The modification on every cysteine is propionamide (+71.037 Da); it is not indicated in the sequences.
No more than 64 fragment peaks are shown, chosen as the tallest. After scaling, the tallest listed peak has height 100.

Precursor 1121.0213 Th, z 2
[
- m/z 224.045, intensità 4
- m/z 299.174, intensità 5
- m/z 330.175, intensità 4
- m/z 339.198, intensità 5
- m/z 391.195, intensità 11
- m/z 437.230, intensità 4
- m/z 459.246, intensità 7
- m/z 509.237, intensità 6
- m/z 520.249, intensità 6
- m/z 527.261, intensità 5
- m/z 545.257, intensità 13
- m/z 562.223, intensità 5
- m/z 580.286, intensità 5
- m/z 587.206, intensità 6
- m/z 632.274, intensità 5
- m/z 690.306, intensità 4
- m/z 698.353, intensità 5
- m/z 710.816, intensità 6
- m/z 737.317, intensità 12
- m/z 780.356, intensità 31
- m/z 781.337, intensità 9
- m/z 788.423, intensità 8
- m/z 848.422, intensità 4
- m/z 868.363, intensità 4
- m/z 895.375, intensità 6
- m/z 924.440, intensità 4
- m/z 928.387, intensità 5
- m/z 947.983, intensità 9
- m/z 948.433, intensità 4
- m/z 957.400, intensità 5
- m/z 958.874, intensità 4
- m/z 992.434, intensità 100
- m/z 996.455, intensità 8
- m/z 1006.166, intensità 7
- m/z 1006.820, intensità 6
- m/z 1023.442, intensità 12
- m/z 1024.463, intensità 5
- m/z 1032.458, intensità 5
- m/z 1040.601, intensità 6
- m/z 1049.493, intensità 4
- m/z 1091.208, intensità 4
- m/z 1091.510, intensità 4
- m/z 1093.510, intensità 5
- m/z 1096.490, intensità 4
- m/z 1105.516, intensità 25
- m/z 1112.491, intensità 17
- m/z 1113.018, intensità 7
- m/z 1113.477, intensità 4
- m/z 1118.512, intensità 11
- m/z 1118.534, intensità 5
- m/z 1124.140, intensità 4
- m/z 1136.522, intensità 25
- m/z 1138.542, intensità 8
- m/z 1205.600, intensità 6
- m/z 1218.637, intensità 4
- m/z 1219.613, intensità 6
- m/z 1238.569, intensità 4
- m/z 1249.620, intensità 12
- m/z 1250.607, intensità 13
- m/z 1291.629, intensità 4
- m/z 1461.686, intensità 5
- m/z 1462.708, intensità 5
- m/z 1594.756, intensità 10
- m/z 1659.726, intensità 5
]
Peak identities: 391.195 (y3), 780.356 (y6), 895.375 (y7), 992.434 (y8), 1105.516 (y9), 737.317 (b7), 1023.442 (b10), 1136.522 (b11), 1249.620 (b12), 1461.686 (b14), 632.274 (b6-H2O), 1118.512 (b11-H2O), 1112.491 (p-NH3(2+)), 299.174 (internal NAL)
First choice: STSSCISTNALLPDPYESER
Est. probability: 90%
Other contenders: none
Mods: only the fixed ones
Formula: C93H149N25O37S
Monoisotopic mass: 2240.0267 Da
Precursor mass error: +0.6 ppm
Matched intensity: 49%
Bond coverage: 7 of 19
Protein: Histone-lysine N-methyltransferase SETD7 (SETD7, Q8WTS6)
Location: 196-215
Taxon: Homo sapiens
Observed mass: 2240.028 Da

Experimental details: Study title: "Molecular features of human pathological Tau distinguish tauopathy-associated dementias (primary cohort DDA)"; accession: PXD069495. The sample under study is from Homo sapiens. Experimental condition: material: cerebral cortex; clinical group: Alzheimer disease; extract: sarkosyl-insoluble fraction. The digesting enzyme was trypsin. Acquisition instrument: timsTOF Pro.